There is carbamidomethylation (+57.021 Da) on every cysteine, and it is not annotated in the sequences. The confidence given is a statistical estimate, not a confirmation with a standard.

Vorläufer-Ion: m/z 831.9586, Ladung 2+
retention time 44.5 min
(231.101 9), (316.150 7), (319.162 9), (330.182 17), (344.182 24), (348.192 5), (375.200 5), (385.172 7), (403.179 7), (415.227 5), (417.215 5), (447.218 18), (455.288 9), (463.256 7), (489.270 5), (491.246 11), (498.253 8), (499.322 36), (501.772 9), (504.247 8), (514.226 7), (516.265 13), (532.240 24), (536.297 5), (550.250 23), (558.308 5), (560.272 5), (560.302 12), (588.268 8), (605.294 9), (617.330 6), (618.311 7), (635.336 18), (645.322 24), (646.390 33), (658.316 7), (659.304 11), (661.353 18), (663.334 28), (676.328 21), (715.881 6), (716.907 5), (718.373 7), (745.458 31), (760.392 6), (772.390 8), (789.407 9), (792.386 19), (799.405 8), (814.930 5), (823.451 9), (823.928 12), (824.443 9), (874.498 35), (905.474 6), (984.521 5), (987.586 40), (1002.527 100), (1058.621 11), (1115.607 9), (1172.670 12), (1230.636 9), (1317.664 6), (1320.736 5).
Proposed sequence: TELFNALEVFPAIAK
Reliability: near certain, 99%
PTMs: none; Calculated mass: 1661.9029 Da; Error: -0.1 ppm; Backbone bonds with an ion: 9 of 14; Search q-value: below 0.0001; Order taken from the database: T1-E2, P11-K15
Peak identities: 499.322 (y(5)+), 646.390 (y(6)+), 745.458 (y(7)+), 874.498 (y(8)+), 987.586 (y(9)+), 1058.621 (y(10)+), 1172.670 (y(11)+), 716.907 (y(13)++), 231.101 (b(2)+), 344.182 (b(3)+), 491.246 (b(4)+), 605.294 (b(5)+), 676.328 (b(6)+), 789.407 (b(7)+), 588.268 (b(5)-NH3+), 658.316 (b(6)-H2O+), 659.304 (b(6)-NH3+), 772.390 (b(7)-NH3+), 463.256 (a(4)+), 823.451 (precursor-NH3++), 375.200 (internal LFN), 489.270 (internal LEVF), 504.247 (internal ELFN)

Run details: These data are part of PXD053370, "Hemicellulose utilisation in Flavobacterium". Sample source (organism): Flavobacterium sp. F52. Sample details: strain: DSM2064 (UW101); material: whole cells; medium: minimal A medium with xyloglucan. The proteins underwent trypsin digestion. Data acquired on Orbitrap Fusion.